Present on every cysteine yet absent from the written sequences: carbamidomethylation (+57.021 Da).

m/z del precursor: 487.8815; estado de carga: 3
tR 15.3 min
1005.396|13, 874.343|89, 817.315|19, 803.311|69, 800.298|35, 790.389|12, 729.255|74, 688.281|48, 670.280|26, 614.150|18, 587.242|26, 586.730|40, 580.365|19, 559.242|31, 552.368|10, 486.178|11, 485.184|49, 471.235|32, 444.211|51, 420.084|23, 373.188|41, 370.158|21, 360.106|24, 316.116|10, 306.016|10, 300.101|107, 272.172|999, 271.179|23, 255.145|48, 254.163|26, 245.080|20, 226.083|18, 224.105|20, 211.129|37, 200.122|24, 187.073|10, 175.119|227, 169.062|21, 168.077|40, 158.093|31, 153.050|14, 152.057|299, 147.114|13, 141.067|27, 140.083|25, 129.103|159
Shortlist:
1. QGMADEDAKEDPR, probability 0.60
2. other, probability 0.40
Identified fragments: a2 (158.093), b2-H2O (168.077), b2-NH3 (169.062), y1 (175.119), int. AD (187.073), y2-H2O (254.163), y2-NH3 (255.145), y2 (272.172), b3-NH3 (300.101), int. ADE (316.116), int. DED (360.106), b4-H2O (370.158), int. EDAK (444.211), b5-H2O (485.184), b11-H2O++ (586.730), b7-H2O (729.255), b8-H2O (800.298)

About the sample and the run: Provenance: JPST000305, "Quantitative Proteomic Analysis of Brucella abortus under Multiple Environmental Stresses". The sample was prepared from Brucella abortus. Cells were washed, sonicated in lysis buffer, then proteins were reduced, alkylated and trypsin-digested in solution. Nano-LC C18, 195 min gradient, Q Exactive HF, data-dependent top-15 HCD, label-free quantification with Proteome Discoverer/SEQUEST. The sample: strain: 104-M; material: cells. The peptides result from digestion with trypsin.